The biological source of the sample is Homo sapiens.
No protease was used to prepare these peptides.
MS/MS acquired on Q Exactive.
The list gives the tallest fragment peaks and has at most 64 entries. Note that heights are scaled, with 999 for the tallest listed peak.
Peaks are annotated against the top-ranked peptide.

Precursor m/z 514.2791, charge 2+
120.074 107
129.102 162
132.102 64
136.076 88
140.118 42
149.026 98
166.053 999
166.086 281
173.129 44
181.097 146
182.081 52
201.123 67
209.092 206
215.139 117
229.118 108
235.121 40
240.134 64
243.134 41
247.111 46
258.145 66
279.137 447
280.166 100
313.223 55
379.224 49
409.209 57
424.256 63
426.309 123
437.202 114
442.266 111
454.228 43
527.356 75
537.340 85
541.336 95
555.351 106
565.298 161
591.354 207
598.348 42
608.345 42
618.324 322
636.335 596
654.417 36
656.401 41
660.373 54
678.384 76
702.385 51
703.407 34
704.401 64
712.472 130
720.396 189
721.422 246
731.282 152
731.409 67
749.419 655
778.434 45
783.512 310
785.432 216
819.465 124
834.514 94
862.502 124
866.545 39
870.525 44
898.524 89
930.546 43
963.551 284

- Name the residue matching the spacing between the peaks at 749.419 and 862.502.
  Spacing 113.083 -> leucine or isoleucine (L/I), residue mass 113.084.

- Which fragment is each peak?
  166.053: y1 | 279.137: y2 | 591.354: y5 | 720.396: y6 | 819.465: y7 | 209.092: b2 | 437.202: b4 | 565.298: b5 | 636.335: b6 | 749.419: b7 | 862.502: b8 | 215.139: y2-CH4SO | 527.356: y5-CH4SO | 656.401: y6-CH4SO | 702.385: y6-H2O | 618.324: b6-H2O | 731.409: b7-H2O | 181.097: a2 | 280.166: a3 | 409.209: a4 | 608.345: a6 | 721.422: a7 | 834.514: a8 | 201.123: int. VE-CO | 229.118: int. VE | 240.134: int. EK-H2O | 258.145: int. EK | 313.223: int. KAI | 426.309: int. KAII | 442.266: int. EKAI

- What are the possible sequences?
  [Gln->pyro-Glu]-QPVEKAIIM[Oxidation]
Est. probability: 99%

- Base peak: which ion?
  You are looking at y1 at m/z 166.053, which corresponds to the last residue (M), charge 1+.

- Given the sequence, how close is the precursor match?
  The mass error is +1.6 ppm, as the calculated m/z is 514.2783.

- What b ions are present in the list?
  b2, b4, b5, b6, b7 and b8.